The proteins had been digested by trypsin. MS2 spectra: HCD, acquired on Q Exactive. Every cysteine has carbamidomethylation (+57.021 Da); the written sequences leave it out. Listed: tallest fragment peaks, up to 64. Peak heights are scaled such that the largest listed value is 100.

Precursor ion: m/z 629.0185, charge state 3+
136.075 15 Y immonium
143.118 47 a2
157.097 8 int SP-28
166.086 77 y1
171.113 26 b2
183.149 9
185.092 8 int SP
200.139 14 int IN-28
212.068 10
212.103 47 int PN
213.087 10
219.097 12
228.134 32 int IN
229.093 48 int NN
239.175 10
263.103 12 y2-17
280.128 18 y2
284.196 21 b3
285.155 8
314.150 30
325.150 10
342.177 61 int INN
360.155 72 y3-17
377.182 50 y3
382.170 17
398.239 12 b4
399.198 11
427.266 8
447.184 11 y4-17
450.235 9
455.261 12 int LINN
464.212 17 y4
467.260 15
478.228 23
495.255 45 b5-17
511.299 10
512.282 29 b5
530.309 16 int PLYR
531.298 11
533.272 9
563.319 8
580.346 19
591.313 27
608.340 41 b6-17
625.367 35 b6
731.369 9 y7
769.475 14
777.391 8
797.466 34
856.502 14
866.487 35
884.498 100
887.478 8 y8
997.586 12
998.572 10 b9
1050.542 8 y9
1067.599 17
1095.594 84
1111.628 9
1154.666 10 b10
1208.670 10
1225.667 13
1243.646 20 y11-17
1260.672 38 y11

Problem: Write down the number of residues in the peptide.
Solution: 17 amino acid residues.

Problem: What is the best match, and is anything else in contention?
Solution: GLINNLPLYRPGISPNF (99%)

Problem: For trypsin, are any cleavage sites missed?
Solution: None.

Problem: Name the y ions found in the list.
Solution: y1, y2, y3, y4, y7, y8, y9 and y11.

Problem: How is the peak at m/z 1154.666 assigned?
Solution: That's b10 at m/z 1154.666, in other words the first 10 residues (GLINNLPLYR), charge 1+.